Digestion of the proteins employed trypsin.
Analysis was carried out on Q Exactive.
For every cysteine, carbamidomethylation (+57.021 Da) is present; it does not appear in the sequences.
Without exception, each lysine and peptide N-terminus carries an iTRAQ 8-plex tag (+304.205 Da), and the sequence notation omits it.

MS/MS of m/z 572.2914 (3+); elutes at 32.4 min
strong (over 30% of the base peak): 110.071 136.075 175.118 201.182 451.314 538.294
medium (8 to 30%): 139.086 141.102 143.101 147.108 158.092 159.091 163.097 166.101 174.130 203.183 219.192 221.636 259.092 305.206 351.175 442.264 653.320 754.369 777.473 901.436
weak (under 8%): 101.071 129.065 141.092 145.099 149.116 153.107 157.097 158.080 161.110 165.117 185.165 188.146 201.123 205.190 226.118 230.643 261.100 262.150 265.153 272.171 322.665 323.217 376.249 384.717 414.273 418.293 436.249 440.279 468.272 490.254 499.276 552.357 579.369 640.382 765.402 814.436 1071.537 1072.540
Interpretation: HSDGIFTDIYSR (confidence 99%)
Mods: only the fixed ones
Calculated monoisotopic mass: 1713.8629 Da
Matched intensity: 45%
Backbone bonds with an ion: 10 of 11
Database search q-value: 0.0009
From protein: Pitutary adenylate cyclase-activating polypeptide (PACAP, A5YVW6)
Location: 131-142
Protein's organism: Ctenopharyngodon idella
Stretches of unproven order: I9-Y10
Matched peaks: y1+ 175.118; y2+ 262.150; y4+ 538.294; y5+ 653.320; y6+ 754.369; y7+ 901.436; y9+ 1071.537; b1+ 442.264; b1++ 221.636; b2++ 265.153; b3++ 322.665; b4++ 351.175; b5+ 814.436; y1-NH3+ 158.092; a1+ 414.273; imm(H) 110.071; imm(Y) 136.075; y9+ isotope 1072.540